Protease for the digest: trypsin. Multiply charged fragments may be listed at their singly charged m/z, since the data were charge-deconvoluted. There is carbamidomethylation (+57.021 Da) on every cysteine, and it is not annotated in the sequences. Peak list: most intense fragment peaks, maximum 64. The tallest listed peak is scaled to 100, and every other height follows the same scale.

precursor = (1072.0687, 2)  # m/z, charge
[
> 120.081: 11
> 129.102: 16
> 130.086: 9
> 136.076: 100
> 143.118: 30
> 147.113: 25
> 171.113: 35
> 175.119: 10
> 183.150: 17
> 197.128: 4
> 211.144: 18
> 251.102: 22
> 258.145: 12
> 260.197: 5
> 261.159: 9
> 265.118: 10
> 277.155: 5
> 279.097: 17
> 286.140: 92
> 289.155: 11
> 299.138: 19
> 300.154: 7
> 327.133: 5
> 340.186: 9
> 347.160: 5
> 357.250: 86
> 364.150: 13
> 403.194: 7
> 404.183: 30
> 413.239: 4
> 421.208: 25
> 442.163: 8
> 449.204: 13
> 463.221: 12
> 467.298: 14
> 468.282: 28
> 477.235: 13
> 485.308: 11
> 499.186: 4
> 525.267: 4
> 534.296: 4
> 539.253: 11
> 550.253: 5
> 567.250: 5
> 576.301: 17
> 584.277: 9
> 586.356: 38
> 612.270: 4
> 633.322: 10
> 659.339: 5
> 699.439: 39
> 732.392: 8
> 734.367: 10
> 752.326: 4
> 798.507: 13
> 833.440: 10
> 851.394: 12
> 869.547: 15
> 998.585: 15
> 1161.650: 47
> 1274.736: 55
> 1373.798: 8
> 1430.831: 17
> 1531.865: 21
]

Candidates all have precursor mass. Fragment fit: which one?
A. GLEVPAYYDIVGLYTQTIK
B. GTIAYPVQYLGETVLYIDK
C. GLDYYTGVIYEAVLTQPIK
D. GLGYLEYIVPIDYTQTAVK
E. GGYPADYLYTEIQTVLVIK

Choice C (GLDYYTGVIYEAVLTQPIK).

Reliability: almost certain
Labelled peaks: 147.113 y1; 260.197 y2; 357.250 y3; 485.308 y4; 586.356 y5; 699.439 y6; 798.507 y7; 869.547 y8; 998.585 y9; 1161.650 y10; 1274.736 y11; 1373.798 y12; 1430.831 y13; 1531.865 y14; 171.113 b2; 286.140 b3; 449.204 b4; 612.270 b5; 129.102 y1-H2O; 130.086 y1-NH3; 467.298 y4-H2O; 468.282 y4-NH3; 752.326 b7-H2O; 851.394 b8-H2O; 143.118 a2; 258.145 a3; 421.208 a4; 584.277 a5; 183.150 internal-PI-CO; 211.144 internal-PI; 251.102 internal-DY-CO; 265.118 internal-YT; 277.155 internal-IY; 279.097 internal-DY; 299.138 internal-YY-CO; 300.154 internal-EAV; 327.133 internal-YY; 364.150 internal-YEA; 413.239 internal-EAVL; 442.163 internal-DYY; 463.221 internal-YEAV; 477.235 internal-IYEA; 136.076 immonium Y